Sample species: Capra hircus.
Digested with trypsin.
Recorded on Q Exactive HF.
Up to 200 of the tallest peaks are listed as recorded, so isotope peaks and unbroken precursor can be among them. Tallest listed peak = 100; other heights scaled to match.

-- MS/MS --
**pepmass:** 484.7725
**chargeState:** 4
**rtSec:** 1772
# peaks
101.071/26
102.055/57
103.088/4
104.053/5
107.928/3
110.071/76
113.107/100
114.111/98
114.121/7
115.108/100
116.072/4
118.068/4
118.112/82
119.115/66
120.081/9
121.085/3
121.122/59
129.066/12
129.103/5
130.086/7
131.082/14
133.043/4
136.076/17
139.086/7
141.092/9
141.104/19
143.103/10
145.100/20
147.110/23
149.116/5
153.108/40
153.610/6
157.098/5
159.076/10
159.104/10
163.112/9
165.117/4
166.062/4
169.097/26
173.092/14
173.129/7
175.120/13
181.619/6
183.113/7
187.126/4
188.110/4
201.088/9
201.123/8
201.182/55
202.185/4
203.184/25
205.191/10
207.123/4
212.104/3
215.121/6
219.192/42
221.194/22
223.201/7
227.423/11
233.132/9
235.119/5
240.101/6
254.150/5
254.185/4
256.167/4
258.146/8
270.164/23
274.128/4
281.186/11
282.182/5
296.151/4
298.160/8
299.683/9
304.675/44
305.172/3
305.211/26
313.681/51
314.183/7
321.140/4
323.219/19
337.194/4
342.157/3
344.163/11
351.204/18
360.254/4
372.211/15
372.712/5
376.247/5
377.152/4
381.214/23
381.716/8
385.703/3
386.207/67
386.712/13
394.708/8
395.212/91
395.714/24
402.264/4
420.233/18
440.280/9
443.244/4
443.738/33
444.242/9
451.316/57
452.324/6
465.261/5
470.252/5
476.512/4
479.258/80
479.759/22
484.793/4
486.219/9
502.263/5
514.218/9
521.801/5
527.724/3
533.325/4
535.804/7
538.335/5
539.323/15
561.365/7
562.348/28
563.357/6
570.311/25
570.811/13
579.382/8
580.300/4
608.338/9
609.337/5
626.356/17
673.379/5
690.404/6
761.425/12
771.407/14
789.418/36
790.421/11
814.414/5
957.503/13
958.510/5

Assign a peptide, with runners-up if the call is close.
{"[+304.2054]-PHSYPALSAEQK[+304.2054]": "99%"}

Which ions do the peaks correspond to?
immonium Q at 101.071, immonium E at 102.055, immonium H at 110.071, reporter ion at 113.107, reporter ion at 114.111, reporter ion at 114.121, reporter ion at 115.108, reporter ion at 118.112, reporter ion at 119.115, reporter ion at 121.122, int. SA-CO at 131.082, immonium Y at 136.076, int. SA at 159.076, int. PA at 169.097, int. AE-CO at 173.092, int. LS-CO at 173.129, int. LS-H2O at 183.113, int. AE at 201.088, int. LS at 201.123, b2(2+) at 270.164, int. PAL at 282.182, b3-H2O(2+) at 304.675, cleaved tag at 305.211, b3(2+) at 313.681, b3(2+) M+1 at 314.183, b4-H2O(2+) at 386.207, b4-H2O(2+) M+1 at 386.712, b4(2+) at 395.212, b4(2+) M+1 at 395.714, b1 at 402.264, b5(2+) at 443.738, b5(2+) M+1 at 444.242, y1 at 451.316, y1 M+1 at 452.324, b6-H2O(2+) at 470.252, b6(2+) at 479.258, b6(2+) M+1 at 479.759, b2 at 539.323, y2-H2O at 561.365, y2-NH3 at 562.348, b8-H2O(2+) at 570.311, b8-H2O(2+) M+1 at 570.811, b3-H2O at 608.338, b3-H2O M+1 at 609.337, b3 at 626.356, y3-H2O at 690.404, a4 at 761.425, b4-H2O at 771.407, b4 at 789.418, b4 M+1 at 790.421, b6 at 957.503, b6 M+1 at 958.510

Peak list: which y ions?
y1.

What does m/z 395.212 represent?
At m/z 395.212: b4(2+), corresponding to the first 4 residues (PHSY), charge 2+.